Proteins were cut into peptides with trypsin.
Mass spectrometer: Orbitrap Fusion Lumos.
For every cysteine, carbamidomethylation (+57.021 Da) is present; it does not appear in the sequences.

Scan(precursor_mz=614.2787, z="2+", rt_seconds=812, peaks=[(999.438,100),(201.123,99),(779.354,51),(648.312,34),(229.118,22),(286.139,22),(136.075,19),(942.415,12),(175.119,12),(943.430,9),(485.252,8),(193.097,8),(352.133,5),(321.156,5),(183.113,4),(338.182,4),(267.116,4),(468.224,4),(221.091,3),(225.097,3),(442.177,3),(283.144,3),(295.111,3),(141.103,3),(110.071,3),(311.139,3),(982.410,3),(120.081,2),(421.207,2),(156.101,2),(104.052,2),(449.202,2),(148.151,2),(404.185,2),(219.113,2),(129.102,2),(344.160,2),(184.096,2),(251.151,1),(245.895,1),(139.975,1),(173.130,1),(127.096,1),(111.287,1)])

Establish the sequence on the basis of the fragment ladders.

Given a precursor m/z of 614.2787 and a charge of 2+, the neutral mass equals 1226.543 Da.

Reading from the C-terminal end, the y series starts at water plus a proton (19.018):
y1 175.119: +156.101 = R
y2 338.182: +163.063 = Y
y3 485.252: +147.070 = F
y4 648.312: +163.060 = Y
y5 779.354: +131.042 = M
y6 942.415: +163.061 = Y
y7 999.438: +57.023 = G
Subtracting the last y ion from MH+: 228.11 = possibly D + L/I, or E + V, or M + P

Beginning at a proton (1.007), read the b ions from the N-terminus:
b2 229.118: +228.111 = possibly D + L/I, or E + V, or M + P
b3 286.139: +57.021 = G
b4 449.202: +163.063 = Y

That gives <228.111>GYMYFYR; these steps do not settle the rest.

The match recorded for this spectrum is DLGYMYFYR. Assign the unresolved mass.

- DL: calculated 228.111, observed 228.111
The whole peptide comes to 1226.543 Da, against 1226.543 measured.

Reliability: very high, 99%
Peaks accounted for: 104.05 Imm-M, 120.08 Imm-F, 136.08 Imm-Y, 175.12 y1, 193.10 internal GY-CO, 201.12 a2, 221.09 internal GY, 229.12 b2, 267.12 internal YM-CO, 283.14 internal YF-CO, 286.14 b3, 295.11 internal YM, 311.14 internal YF, 321.16 y2-NH3, 338.18 y2, 352.13 internal GYM, 421.21 a4, 442.18 internal MYF, 449.20 b4, 468.22 y3-NH3, 485.25 y3, 648.31 y4, 779.35 y5, 942.42 y6, 982.41 y7-NH3, 999.44 y7